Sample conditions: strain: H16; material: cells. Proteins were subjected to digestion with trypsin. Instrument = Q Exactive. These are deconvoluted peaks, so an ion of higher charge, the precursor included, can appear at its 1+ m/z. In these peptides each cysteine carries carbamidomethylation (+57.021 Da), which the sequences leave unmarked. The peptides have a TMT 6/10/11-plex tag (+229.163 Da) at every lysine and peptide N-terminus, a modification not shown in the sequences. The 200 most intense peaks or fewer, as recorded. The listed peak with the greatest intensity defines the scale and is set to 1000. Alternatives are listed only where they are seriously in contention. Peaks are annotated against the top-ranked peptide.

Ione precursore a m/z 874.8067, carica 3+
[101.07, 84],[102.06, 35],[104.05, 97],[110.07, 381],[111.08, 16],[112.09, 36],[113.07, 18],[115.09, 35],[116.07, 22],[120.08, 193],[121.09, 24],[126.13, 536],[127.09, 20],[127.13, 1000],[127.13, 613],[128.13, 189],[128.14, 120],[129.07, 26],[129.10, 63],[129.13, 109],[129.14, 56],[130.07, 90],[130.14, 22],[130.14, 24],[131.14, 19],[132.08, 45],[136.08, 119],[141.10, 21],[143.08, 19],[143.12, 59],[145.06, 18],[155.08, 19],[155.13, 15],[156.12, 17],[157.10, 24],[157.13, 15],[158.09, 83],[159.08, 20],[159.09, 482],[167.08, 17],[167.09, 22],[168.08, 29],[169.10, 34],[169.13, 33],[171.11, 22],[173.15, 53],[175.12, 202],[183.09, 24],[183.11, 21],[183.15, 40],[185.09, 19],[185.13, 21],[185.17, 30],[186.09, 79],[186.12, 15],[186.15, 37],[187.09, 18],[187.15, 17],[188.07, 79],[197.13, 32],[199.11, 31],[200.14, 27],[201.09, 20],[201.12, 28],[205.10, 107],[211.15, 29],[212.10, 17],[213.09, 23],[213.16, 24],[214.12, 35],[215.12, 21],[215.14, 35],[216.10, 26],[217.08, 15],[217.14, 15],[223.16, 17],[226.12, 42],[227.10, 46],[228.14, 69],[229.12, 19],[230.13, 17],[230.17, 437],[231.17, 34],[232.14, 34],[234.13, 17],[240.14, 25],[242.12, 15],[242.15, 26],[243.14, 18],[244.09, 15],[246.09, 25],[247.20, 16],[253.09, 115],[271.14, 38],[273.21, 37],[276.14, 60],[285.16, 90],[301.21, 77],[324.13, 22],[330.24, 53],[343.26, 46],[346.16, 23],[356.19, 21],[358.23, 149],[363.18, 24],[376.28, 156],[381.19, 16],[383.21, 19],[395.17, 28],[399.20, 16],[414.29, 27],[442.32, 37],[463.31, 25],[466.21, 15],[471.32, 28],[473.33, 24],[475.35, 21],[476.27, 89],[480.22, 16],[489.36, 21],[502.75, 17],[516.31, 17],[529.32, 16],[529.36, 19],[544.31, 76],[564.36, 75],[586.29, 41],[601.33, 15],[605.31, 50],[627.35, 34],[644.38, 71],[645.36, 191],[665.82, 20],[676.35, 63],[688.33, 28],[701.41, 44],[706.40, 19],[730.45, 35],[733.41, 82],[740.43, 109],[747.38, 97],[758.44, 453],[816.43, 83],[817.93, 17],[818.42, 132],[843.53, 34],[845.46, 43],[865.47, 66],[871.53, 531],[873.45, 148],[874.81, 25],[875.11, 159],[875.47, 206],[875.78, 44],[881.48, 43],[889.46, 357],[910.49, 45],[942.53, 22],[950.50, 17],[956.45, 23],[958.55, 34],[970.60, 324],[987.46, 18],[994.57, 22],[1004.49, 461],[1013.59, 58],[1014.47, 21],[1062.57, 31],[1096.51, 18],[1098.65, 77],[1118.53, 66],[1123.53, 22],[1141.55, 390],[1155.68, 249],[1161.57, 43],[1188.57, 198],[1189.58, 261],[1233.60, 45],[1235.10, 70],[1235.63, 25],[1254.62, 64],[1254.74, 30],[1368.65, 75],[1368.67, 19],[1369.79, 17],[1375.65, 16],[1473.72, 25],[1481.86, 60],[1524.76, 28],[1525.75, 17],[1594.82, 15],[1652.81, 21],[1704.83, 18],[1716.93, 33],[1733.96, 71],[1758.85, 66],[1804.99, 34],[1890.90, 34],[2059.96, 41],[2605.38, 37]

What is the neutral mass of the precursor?
2621.398 Da, calculated as (m/z − 1.00728) × 3.

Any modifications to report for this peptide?
Negative.

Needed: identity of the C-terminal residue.
Arginine, symbol R.

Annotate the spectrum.
* 175.12 = y1
* 232.14 = y2
* 363.18 = y3
* 476.27 = y4
* 605.31 = y5
* 676.35 = y6
* 747.38 = y7
* 818.42 = y8
* 889.46 = y9
* 1004.49 = y10
* 502.75 = y10 2+
* 1141.55 = y11
* 1368.67 = y13
* 1524.76 = y15
* 1652.81 = y16
* 358.23 = b1
* 544.31 = b2
* 645.36 = b3
* 758.44 = b4
* 871.53 = b5
* 970.60 = b6
* 1098.65 = b7
* 1155.68 = b8
* 1254.74 = b9
* 1481.86 = b11
* 1733.96 = b13
* 1804.99 = b14
* 158.09 = y1-NH3
* 215.12 = y2-NH3
* 346.16 = y3-NH3
* 987.46 = y10-NH3
* 1123.53 = y11-H2O
* 627.35 = b3-H2O
* 740.43 = b4-H2O
* 1716.93 = b13-NH3
* 330.24 = a1
* 516.31 = a2
* 730.45 = a4
* 843.53 = a5
* 874.81 = precursor 3+
* 115.09 = internal AA-CO
* 129.10 = internal GV-CO
* 143.08 = internal AA
* 157.10 = internal GV
* 185.17 = internal LV-CO
* 186.09 = internal QG
* 186.12 = internal VN-CO
* 187.15 = internal TL-CO
* 197.13 = internal TL-H2O
* 200.14 = internal VQ-CO
* 201.09 = internal AE
* 213.16 = internal LV
* 214.12 = internal VN
* 215.14 = internal TL
* 228.14 = internal VQ
* 243.14 = internal EL
* 253.09 = internal HD
* 271.14 = internal GVN
* 285.16 = internal VQG
* 324.13 = internal HDA
* 395.17 = internal HDAA
* 399.20 = internal QGVN
* 480.22 = internal NLHD
* 101.07 = imm Q
* 102.06 = imm E
* 104.05 = imm M
* 110.07 = imm H
* 112.09 = imm R-NH3
* 159.09 = imm W
* 230.17 = intact tag
* 126.13 = reporter
* 127.13 = reporter
* 127.13 = reporter
* 128.13 = reporter
* 128.14 = reporter
* 129.13 = reporter
* 129.14 = reporter
* 130.14 = reporter
* 130.14 = reporter
* 131.14 = reporter
* 111.08 = imm H 13C
* 231.17 = intact tag 13C
* 1525.75 = y15 13C

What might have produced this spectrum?
- QWTLLVQGVNLHDAAAAELMGR	99%

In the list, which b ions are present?
b1, b2, b3, b4, b5, b6, b7, b8, b9, b11, b13 and b14.

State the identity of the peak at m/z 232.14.
The peak at m/z 232.14 comes from y2, that is, the last 2 residues (GR), charge 1+.